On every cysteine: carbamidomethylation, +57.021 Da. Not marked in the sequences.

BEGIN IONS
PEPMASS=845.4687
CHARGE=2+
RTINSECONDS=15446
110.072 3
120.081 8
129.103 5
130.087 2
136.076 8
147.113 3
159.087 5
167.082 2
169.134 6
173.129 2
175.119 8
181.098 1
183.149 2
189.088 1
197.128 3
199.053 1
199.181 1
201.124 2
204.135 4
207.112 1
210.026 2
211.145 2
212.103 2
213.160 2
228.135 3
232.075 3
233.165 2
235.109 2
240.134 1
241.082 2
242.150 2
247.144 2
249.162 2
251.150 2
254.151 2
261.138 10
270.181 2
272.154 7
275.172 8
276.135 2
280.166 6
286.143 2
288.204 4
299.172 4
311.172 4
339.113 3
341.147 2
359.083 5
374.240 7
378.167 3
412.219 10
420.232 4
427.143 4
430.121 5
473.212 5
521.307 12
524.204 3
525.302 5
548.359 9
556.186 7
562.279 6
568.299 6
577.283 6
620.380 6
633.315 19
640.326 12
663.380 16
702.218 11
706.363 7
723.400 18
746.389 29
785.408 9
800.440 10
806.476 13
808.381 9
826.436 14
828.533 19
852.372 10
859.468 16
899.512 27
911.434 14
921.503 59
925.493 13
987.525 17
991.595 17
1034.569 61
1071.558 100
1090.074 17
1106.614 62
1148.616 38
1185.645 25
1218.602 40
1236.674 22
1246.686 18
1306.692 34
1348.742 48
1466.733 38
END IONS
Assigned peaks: 120.08 is immonium F, 129.10 is y1-H2O, 130.09 is y1-NH3, 147.11 is y1, 204.14 is y2, 228.14 is VAG internal, 275.17 is y3, 374.24 is y4, 412.22 is PSLN internal, 521.31 is y5, 525.30 is PSLNL internal, 620.38 is y6, 640.33 is PSLNLD internal, 723.40 is y14^2, 806.48 is y8, 921.50 is y9, 1034.57 is y10, 1148.62 is y11, 1348.74 is y13
Best match: LMPSLNLDSVVFVAGK - 99%
PTMs: none
Backbone bonds with an ion: 12 of 15
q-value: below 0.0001

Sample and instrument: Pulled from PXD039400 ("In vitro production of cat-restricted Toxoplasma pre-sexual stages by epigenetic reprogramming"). Organisms in this study: Homo sapiens and Toxoplasma gondii RH. Experimental condition: strain: RH AP2XII-1 mAID / AP2XI-2 mAID; material: infected human foreskin fibroblast cells; genotype: AP2XII-1 and AP2XI-2 conditional double knockdown (auxin-inducible degron); treatment: indole-3-acetic acid (AP2 depletion); time: 48 h; medium: DMEM with 10% fetal bovine serum. The sample was digested using trypsin. Spectrometer: Q Exactive HF.